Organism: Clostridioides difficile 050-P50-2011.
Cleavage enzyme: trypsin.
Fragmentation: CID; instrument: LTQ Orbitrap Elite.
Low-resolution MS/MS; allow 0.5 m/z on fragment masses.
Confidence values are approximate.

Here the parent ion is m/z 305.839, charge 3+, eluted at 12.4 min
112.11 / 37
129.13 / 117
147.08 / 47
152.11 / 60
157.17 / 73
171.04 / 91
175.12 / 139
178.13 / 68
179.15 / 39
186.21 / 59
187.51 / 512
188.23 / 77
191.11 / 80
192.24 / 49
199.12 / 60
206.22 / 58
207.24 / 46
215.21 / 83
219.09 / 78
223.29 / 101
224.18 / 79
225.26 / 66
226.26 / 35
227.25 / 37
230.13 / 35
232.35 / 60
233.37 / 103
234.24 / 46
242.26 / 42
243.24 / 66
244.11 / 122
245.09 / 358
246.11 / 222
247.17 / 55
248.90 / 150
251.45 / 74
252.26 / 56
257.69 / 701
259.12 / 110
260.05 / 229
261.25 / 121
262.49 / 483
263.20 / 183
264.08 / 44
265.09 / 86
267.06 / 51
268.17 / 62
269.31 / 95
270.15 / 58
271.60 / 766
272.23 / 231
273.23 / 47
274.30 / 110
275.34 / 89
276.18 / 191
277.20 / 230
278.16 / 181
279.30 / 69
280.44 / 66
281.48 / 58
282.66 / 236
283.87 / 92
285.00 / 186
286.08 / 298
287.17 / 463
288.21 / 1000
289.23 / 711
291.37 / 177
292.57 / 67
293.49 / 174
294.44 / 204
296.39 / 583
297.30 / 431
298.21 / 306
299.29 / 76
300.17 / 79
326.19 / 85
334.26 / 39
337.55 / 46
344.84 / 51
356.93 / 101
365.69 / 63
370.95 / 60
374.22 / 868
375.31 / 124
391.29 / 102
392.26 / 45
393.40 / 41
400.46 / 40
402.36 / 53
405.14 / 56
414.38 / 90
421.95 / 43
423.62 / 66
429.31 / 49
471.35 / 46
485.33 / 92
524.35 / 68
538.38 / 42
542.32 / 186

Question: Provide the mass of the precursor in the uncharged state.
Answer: 914.495 Da. Working: subtract the proton mass 1.00728 from the m/z, then multiply by 3.

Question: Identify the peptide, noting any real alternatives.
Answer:
* GKLDGAAQR: very strong, 99%

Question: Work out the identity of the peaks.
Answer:
175.12 y1
374.22 y3
223.29 y4^2+
287.17 y8^3+
186.21 b2
414.38 b4
471.35 b5
542.32 b6
271.60 b6^2+
375.31 y3 iso1

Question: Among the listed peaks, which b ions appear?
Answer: b2, b4, b5 and b6.